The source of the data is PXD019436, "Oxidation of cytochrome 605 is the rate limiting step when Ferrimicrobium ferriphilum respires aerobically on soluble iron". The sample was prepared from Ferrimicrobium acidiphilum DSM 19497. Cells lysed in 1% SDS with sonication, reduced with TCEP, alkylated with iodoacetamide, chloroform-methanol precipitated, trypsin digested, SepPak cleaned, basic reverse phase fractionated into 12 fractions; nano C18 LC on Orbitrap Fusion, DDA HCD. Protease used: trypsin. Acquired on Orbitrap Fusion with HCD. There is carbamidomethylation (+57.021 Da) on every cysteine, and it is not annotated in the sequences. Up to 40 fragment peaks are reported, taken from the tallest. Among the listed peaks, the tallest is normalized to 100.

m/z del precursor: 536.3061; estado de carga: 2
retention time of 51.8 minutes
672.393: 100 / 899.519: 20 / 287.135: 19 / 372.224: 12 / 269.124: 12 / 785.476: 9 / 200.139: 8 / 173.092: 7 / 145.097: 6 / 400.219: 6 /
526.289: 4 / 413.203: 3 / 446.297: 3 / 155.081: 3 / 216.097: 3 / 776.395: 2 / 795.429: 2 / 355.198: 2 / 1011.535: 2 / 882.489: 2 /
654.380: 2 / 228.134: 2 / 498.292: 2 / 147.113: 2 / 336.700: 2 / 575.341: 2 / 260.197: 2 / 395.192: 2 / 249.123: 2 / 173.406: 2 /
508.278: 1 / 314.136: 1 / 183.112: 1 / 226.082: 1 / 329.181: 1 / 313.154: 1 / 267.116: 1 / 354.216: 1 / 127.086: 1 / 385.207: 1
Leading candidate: ATNIPESVLK (99%)
PTMs: none
Chemical formula: C47H82N12O16
Bond coverage: 7 of 9
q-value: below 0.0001
Protein: DUF929 domain-containing protein (FEAC_12650, A0A0D8FV04)
Protein's organism: Ferrimicrobium acidiphilum
Precursor neutral mass: 1070.598 Da
Matched peaks: y1 (147.11) | y2 (260.20) | y4 (446.30) | y5 (575.34) | y6 (672.39) | y6++ (336.70) | y7 (785.48) | y8 (899.52) | b2 (173.09) | b3 (287.14) | b4 (400.22) | y6-H2O (654.38) | y8-NH3 (882.49) | b2-H2O (155.08) | b3-H2O (269.12) | a2 (145.10) | a4 (372.22) | internal NI-CO (200.14) | internal TN (216.10) | internal NI (228.13) | internal PES (314.14) | internal TNI (329.18) | internal PESV (413.20) | internal PESVL (526.29)